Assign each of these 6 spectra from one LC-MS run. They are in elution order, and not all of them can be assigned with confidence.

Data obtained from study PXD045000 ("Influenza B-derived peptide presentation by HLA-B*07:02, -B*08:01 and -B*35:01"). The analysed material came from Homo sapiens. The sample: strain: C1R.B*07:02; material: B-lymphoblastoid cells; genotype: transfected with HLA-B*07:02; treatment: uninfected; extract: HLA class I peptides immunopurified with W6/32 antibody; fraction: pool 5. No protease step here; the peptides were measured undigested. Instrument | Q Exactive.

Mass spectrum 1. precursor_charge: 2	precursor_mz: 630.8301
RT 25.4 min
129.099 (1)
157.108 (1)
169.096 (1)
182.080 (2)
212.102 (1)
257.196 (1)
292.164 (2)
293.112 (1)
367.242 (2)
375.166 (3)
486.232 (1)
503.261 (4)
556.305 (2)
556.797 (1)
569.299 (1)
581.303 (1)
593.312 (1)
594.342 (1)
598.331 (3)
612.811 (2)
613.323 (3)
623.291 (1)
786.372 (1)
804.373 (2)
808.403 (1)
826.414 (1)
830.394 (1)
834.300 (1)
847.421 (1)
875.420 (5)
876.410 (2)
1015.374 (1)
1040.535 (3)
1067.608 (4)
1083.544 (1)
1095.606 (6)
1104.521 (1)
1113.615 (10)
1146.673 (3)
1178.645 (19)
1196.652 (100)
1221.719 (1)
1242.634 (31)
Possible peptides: no reliable match

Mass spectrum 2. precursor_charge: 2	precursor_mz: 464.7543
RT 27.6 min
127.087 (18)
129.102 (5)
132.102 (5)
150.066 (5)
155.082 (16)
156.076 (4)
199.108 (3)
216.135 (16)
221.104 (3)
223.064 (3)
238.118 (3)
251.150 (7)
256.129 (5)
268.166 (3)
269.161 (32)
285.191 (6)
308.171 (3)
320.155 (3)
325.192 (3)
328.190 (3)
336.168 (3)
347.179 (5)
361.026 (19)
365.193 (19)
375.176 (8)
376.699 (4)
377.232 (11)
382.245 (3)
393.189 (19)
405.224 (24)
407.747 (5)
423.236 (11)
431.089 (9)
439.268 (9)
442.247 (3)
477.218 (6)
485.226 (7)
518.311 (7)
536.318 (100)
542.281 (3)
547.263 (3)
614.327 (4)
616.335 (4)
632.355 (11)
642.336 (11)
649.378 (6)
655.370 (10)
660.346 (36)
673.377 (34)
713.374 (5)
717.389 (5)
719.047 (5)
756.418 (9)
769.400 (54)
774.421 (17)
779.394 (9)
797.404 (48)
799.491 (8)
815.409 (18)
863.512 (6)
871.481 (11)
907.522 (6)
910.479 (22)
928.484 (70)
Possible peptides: none found

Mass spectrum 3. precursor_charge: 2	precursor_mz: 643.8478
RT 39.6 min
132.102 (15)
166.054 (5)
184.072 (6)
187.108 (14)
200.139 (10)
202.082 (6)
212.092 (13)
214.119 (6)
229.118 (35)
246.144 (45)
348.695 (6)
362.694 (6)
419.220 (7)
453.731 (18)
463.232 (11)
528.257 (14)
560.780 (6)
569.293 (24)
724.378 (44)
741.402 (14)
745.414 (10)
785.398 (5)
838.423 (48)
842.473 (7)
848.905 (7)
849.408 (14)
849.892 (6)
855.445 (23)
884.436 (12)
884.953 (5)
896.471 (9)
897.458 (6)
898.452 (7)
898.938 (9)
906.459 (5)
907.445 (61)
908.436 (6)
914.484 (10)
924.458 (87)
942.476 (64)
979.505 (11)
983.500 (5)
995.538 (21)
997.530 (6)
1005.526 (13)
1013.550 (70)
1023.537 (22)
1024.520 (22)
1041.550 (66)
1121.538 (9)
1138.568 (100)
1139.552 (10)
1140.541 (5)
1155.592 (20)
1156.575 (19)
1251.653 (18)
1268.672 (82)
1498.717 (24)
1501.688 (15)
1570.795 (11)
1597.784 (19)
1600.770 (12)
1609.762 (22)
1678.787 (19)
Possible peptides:
* QPRYPVNSVNI (confidence 95%)
Fragment ions: 132.102 = y1; 246.144 = y2; 741.402 = b6; 855.445 = b7; 942.476 = b8; 1041.550 = b9; 1155.592 = b10; 229.118 = y2-NH3; 528.257 = b4-NH3; 724.378 = b6-NH3; 362.694 = b6-NH3++; 838.423 = b7-NH3; 419.220 = b7-H2O++; 924.458 = b8-H2O; 463.232 = b8-NH3++; 1023.537 = b9-H2O; 1024.520 = b9-NH3; 1138.568 = b10-NH3; 569.293 = b10-H2O++; 914.484 = a8; 1013.550 = a9; 184.072 = internal NS-H2O; 187.108 = internal SV; 202.082 = internal NS; 214.119 = internal VN

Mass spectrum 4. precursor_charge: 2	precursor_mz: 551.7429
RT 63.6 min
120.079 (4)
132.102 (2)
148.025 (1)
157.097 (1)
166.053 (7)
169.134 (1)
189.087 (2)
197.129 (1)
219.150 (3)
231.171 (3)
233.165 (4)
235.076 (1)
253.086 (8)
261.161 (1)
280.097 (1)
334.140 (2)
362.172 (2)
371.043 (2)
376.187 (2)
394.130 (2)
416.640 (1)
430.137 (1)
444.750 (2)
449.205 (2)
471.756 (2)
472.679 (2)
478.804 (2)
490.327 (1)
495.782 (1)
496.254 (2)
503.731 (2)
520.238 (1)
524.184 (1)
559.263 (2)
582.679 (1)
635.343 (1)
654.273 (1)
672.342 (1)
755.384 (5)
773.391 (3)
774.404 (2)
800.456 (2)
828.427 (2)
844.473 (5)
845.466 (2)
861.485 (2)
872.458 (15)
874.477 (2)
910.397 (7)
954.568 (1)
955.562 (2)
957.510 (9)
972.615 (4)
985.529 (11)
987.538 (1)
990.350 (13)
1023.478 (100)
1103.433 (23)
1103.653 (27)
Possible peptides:
* LFDYDPVSM[+15.9949] (confidence 85%)
Fragment ions: 166.053 = y1; 253.086 = y2; 449.205 = y4; 261.161 = b2; 376.187 = b3; 654.273 = b5; 189.087 = y2-CH4SO; 235.076 = y2-H2O; 334.140 = y3-H2O; 233.165 = a2; 120.079 = imm F

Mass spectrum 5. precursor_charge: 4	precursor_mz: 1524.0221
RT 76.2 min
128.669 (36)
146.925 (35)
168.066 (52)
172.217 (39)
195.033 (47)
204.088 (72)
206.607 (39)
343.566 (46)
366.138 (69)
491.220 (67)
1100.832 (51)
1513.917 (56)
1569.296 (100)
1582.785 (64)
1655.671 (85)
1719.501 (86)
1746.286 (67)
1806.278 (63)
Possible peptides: none found

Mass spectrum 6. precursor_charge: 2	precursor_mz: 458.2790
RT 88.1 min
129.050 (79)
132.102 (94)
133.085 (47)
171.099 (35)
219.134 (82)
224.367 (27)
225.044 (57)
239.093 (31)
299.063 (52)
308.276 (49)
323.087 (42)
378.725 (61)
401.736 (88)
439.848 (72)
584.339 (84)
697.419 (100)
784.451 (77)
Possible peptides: no confident match